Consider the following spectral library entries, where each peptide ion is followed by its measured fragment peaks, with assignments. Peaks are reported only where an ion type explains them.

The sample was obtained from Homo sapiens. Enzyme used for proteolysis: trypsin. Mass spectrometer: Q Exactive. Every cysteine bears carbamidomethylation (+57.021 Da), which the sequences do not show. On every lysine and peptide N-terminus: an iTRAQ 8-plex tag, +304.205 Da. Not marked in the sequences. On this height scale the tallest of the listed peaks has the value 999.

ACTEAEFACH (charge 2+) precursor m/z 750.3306
110.072	839	H immonium
133.043	148	C(cam) immonium
156.077	999	y1
298.097	202	y2-H2O
316.107	226	y2
376.247	296	b1
387.144	95	y3
536.275	95	b2
766.369	186	b4
837.405	119	b5
966.447	288	b6
1113.519	105	b7
Probability correct: 0.99

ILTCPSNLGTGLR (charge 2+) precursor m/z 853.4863
158.092	77	y1-NH3
175.119	278	y1
390.298	277	a1
418.294	999	b1
503.295	100	y5
531.377	250	b2
614.417	104	b3-H2O
914.505	386	y9
1074.536	201	y10
1175.585	307	y11
1288.669	551	y12
Probability correct: 0.99

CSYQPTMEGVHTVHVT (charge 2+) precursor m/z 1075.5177
110.072	999	H immonium
209.140	488	int(VH-CO)
221.103	97	int(HT-H2O)
237.135	713	int(VH)
239.113	131	int(HT)
305.210	121	cleaved tag
336.204	94	int(VHV)
338.182	294	y3-H2O
356.192	234	y3
437.248	143	a1
465.240	280	b1
552.273	147	b2
687.340	139	a3
697.325	92	b3-H2O
715.332	161	b3
797.869	163	b11++
826.366	129	b4-NH3
839.384	199	b12-H2O++
843.394	576	b4
848.392	117	b12++
888.913	83	b13-H2O++
1358.603	129	b9
1457.664	253	b10
Probability correct: 0.99